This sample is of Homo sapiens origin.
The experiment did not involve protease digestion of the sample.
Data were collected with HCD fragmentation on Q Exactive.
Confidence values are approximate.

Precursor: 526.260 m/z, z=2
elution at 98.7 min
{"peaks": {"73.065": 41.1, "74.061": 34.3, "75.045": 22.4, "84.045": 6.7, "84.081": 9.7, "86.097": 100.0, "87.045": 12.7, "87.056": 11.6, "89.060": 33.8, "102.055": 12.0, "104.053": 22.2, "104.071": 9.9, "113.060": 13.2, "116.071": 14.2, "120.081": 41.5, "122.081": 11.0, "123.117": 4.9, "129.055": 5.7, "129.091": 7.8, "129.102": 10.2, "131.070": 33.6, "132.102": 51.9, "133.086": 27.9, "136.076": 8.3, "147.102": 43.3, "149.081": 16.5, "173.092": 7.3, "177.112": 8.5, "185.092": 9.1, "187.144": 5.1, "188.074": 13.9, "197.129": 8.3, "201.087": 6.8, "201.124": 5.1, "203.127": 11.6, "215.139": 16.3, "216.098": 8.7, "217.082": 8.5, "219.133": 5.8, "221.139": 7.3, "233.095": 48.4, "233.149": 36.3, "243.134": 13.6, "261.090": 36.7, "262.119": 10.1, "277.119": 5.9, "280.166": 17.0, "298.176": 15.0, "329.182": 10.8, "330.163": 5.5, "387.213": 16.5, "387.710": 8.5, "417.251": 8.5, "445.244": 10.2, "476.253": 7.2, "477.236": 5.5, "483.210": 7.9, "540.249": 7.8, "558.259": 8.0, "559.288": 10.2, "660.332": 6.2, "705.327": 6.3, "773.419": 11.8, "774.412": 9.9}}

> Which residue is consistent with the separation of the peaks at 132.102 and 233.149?
The spacing of 101.047 matches threonine (T), whose residue mass is 101.048.

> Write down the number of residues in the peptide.
The peptide is 9 residues long.

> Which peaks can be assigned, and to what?
132.102 y1
233.149 y2
261.090 b2
558.259 b5
705.327 b6
215.139 y2-H2O
329.182 y3-H2O
330.163 y3-NH3
476.253 y4-H2O
477.236 y4-NH3
773.419 y7-H2O
540.249 b5-H2O
233.095 a2
185.092 internal PS
201.124 internal SI
216.098 internal NT
262.119 internal FN
280.166 internal PSI-H2O
298.176 internal PSI
445.244 internal PSIF
559.288 internal PSIFN
660.332 internal PSIFNT
74.061 T immonium
84.045 E-H2O immonium
86.097 L/I immonium
87.056 N immonium
102.055 E immonium
104.053 M immonium
120.081 F immonium

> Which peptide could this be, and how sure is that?
#1 MEPSIFNTL 0.99

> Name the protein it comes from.
Negative elongation factor C/D (NELFCD, Q8IXH7), residues 58 to 66.